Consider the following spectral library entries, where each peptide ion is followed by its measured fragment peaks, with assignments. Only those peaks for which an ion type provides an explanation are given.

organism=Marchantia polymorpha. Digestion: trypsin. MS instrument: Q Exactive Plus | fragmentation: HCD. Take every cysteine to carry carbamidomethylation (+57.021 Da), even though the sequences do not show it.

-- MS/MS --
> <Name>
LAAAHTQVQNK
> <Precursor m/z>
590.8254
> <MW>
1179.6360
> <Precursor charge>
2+
101.071 96 imm(Q) / 101.107 68 imm(K) / 110.072 1000 imm(H) / 129.102 910 y1-H2O+ / 130.086 190 y1-NH3+ / 147.113 425 y1+
157.134 302 a2+ / 185.129 417 b2+ / 209.105 54 internal AH / 239.112 99 internal HT / 243.145 60 y2-H2O+ / 244.129 129 y2-NH3+
256.165 413 b3+ / 261.156 345 y2+ / 371.202 61 y3-H2O+ / 372.188 130 y3-NH3+ / 389.214 85 y3+ / 418.723 187 y7-H2O++
427.727 215 y7++ / 436.265 81 a5+ / 463.245 159 y8++ / 464.260 98 b5+ / 488.280 83 y4+ / 489.757 81 y9-H2O++
490.250 67 y9-NH3++ / 498.764 416 y9++ / 525.276 77 y10-H2O++ / 534.281 289 y10++ / 581.823 237 parent-H2O++ / 582.314 138 parent-NH3++
616.339 112 y5+ / 693.364 117 b7+ / 717.390 388 y6+ / 774.433 57 b8-H2O+ / 792.440 227 b8+ / 836.428 72 y7-H2O+
854.444 351 y7+ / 902.479 50 b9-H2O+ / 920.483 127 b9+ / 925.476 157 y8+ / 996.514 173 y9+
How sure: 0.99

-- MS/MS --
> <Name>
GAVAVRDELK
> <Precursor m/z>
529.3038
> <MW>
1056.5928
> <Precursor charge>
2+
101.071 214 a2+ / 102.055 84 imm(E) / 112.087 50 imm(R-NH3) / 129.066 192 b2+ / 129.102 901 y1-H2O+ / 130.086 569 y1-NH3+
143.118 86 internal AV-CO / 147.113 992 y1+ / 171.114 68 internal AV / 200.140 46 a3+ / 228.134 403 b3+ / 242.186 77 y2-H2O+
260.197 674 y2+ / 299.171 130 b4+ / 371.229 125 y3-H2O+ / 389.239 96 y3+ / 415.741 199 y7++ / 465.275 441 y8++
500.247 161 internal VRDE / 500.795 86 y9++ / 554.339 64 b6+ / 660.371 108 y5+ / 669.367 303 b7+ / 759.433 280 y6+
770.413 192 a8+ / 798.410 1000 b8+ / 812.456 129 y7-H2O+ / 813.448 75 y7-NH3+ / 830.471 760 y7+ / 883.494 96 a9+
911.495 583 b9+ / 929.536 236 y8+
How sure: 0.99

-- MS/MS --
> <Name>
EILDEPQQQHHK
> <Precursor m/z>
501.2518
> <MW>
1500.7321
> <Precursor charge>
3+
101.071 39 imm(Q) / 101.107 30 imm(K) / 102.055 163 a1+ / 110.071 100 imm(H) / 129.102 327 y1-H2O+ / 130.086 130 y1-NH3+
147.113 293 y1+ / 201.123 194 internal LD-CO / 215.139 531 a2+ / 217.082 151 internal DE-CO / 225.123 55 b2-H2O+ / 226.118 143 internal PQ
229.118 229 internal LD / 243.134 71 b2+ / 245.076 99 internal DE / 266.160 48 y2-H2O+ / 284.172 180 y2+ / 354.177 30 internal PQQ
358.159 56 internal LDE / 394.693 31 y6-NH3++ / 421.230 108 y3+ / 443.223 92 y7-NH3++ / 451.733 1000 y7++ / 507.249 463 y8-H2O++
516.253 114 y8++ / 532.266 35 y4-NH3+ / 549.286 33 y4+ / 564.759 28 y9-H2O++ / 573.766 386 y9++ / 619.297 53 internal PQQQH
621.305 83 y10-H2O++ / 630.312 210 y10++ / 660.321 37 y5-NH3+ / 677.344 78 y5+ / 756.352 48 internal PQQQHH / 805.399 47 y6+
902.458 251 y7+
How sure: 0.99

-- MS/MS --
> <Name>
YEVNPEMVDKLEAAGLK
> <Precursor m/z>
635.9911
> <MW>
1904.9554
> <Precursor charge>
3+
102.055 103 imm(E) / 129.102 116 y1-H2O+ / 130.086 38 y1-NH3+ / 136.076 1000 imm(Y) / 143.118 55 internal GL-CO / 147.112 122 y1+
171.112 25 internal GL / 186.123 39 internal VN-CO / 199.107 71 internal PE-CO / 201.123 101 internal EV-CO / 212.103 50 internal NP / 214.118 91 internal VN
215.139 59 internal LE-CO / 227.102 151 internal PE / 229.118 39 internal EV / 242.150 64 internal AGL / 243.133 27 internal LE / 260.196 27 y2+
265.118 614 a2+ / 293.113 554 b2+ / 317.217 52 y3+ / 341.145 34 internal NPE / 343.200 30 internal VDK / 358.142 74 internal PEM
388.254 33 y4+ / 392.181 37 b3+ / 457.208 27 internal PEMV / 459.292 50 y5+ / 472.182 23 internal NPEM / 506.221 28 b4+
572.238 38 internal PEMVD / 587.828 73 y11++ / 588.330 81 y6+ / 643.341 25 y12-H2O++ / 652.347 43 y12++ / 700.875 758 y13++
749.381 45 y14-NH3++ / 757.896 182 y14++ / 807.429 193 y15++ / 829.513 50 y8+ / 862.938 28 y16-H2O++ / 871.958 73 y16++
944.546 126 y9+ / 1043.609 90 y10+ / 1174.651 85 y11+ / 1303.682 28 y12+ / 1400.742 73 y13+
How sure: 0.99